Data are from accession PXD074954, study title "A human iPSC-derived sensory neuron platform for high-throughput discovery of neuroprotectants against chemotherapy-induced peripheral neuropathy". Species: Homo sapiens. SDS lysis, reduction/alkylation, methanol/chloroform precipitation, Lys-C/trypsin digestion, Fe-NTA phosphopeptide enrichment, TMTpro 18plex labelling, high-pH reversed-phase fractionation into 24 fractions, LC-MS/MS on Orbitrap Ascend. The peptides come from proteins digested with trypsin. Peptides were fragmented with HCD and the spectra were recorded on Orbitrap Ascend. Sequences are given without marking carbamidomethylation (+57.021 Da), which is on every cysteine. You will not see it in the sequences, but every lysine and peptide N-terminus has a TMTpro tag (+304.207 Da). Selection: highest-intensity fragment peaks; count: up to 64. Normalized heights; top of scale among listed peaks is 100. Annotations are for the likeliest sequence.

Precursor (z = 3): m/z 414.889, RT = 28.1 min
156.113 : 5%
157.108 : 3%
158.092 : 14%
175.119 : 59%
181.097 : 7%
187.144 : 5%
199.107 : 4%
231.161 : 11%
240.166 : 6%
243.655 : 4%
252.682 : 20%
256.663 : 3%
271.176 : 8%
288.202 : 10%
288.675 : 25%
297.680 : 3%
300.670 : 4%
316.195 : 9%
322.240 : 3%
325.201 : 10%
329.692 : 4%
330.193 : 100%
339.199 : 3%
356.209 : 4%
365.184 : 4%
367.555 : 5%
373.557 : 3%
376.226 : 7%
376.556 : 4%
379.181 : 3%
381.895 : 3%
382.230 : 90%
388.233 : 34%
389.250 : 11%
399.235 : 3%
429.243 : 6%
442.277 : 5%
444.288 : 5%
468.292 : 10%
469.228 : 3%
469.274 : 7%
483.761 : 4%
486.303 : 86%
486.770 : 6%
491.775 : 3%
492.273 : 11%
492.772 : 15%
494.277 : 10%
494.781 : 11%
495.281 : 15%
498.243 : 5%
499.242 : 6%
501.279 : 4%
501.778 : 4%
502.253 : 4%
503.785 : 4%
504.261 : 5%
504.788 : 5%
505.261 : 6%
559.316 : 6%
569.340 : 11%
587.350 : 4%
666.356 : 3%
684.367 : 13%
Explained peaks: y1-18 157.108 | y1-17 158.092 | y1 175.119 | int PT-18 181.097 | int PT 199.107 | b1^2 231.161 | y4^2 243.655 | y2-17 271.176 | y2 288.202 | b2^2 288.675 | b3-98^2 330.193 | b3^2 379.181 | parent-98^3 382.230 | y3 389.250 | b5-98^2 429.243 | y4-18 468.292 | b5-18^2 469.228 | y4-17 469.274 | y4 486.303 | b2-17 559.316 | y5-98 569.340 | y6-98 684.367
Leading candidate: RDT[Phospho]PTLR, almost certain
Mods: phosphorylation on T3 | Elemental formula: C43[13C]7H89N14[15N]2O18P | Theoretical neutral mass: 1241.6454 Da | Share of listed intensity explained: 64% | Bond coverage: 6 of 6 | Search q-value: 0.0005 | Protein match: Serine/threonine-protein kinase ICK (CILK1, Q9UPZ9) | Order taken from the database: none